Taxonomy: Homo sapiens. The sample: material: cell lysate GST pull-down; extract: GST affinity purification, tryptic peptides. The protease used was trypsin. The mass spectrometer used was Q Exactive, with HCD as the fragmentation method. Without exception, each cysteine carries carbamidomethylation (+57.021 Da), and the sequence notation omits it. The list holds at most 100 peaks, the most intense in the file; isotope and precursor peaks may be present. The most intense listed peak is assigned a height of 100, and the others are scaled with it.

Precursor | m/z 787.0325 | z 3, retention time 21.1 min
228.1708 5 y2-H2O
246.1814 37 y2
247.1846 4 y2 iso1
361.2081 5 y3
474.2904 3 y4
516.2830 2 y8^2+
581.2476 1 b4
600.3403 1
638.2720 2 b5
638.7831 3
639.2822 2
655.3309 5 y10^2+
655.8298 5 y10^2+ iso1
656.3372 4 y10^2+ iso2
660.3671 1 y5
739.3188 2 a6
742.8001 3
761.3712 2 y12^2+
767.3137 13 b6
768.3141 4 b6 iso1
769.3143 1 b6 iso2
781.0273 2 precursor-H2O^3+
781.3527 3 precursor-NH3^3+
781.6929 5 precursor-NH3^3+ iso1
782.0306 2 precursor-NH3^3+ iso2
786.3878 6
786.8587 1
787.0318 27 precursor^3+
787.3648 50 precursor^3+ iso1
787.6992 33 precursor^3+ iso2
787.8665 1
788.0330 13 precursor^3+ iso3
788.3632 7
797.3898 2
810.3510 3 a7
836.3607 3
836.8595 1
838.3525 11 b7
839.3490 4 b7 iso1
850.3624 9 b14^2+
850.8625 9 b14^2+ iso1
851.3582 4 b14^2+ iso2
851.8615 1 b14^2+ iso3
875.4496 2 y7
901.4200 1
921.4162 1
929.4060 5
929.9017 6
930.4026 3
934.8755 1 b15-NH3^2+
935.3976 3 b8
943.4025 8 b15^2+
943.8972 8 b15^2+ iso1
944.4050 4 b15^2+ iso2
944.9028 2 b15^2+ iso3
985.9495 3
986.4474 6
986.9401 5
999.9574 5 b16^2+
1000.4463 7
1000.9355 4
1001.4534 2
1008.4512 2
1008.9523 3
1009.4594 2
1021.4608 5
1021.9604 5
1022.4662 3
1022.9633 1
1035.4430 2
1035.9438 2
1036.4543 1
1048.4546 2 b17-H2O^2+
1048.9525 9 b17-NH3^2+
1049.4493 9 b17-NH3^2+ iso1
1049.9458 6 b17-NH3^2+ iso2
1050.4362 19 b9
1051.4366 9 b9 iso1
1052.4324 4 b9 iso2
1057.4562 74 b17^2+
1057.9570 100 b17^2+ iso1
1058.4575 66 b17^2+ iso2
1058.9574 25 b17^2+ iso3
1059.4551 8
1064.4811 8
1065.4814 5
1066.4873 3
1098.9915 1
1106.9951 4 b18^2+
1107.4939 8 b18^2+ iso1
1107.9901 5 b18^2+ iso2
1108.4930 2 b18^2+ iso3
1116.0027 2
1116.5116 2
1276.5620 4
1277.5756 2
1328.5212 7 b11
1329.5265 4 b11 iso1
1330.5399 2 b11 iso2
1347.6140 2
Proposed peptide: RYTCGEAPDYDRSQWLDVK
Estimated probability: 0.99
Formula: C102H151N29O34S; Calculated mass: 2358.0699 Da; Share of listed intensity explained: 83%; Cleavages seen: 13 of 18; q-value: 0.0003; Species: Homo sapiens; Precursor neutral mass: 2358.076 Da; Order not shown by the fragments: R1-C4, Y10-D11, S13-Q14